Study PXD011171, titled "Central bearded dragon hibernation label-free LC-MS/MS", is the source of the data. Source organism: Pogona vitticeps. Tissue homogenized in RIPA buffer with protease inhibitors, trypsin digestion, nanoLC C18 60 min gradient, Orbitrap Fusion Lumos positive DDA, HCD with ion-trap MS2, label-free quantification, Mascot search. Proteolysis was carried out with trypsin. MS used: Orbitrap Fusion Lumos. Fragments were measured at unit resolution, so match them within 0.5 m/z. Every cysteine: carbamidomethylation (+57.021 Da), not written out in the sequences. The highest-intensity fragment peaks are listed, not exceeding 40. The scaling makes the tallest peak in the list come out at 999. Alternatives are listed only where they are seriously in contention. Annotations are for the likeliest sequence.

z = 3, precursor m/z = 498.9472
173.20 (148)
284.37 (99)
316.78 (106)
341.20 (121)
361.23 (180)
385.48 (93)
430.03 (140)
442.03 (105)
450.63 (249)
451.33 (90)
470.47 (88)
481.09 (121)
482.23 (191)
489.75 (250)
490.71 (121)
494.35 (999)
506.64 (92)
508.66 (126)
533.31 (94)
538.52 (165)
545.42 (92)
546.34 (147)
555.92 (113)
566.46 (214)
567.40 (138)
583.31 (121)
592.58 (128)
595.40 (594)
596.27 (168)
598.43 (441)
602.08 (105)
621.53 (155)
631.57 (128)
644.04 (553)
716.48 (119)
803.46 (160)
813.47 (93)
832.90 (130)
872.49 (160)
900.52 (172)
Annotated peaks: b4 = 482.23, y5 = 546.34, y11^2 = 555.92, b5 = 595.40, b5 M+1 = 596.27, y7 = 716.48, y8 = 803.46, y9 = 900.52
Sequences that fit:
1. VREPLPSAVEQAAK | strong
Monoisotopic mass: 1493.8202 Da
Mass error: -0.3 ppm
Source protein: Titin (TTN, A0ABM5EUM0)
Residues: 448-461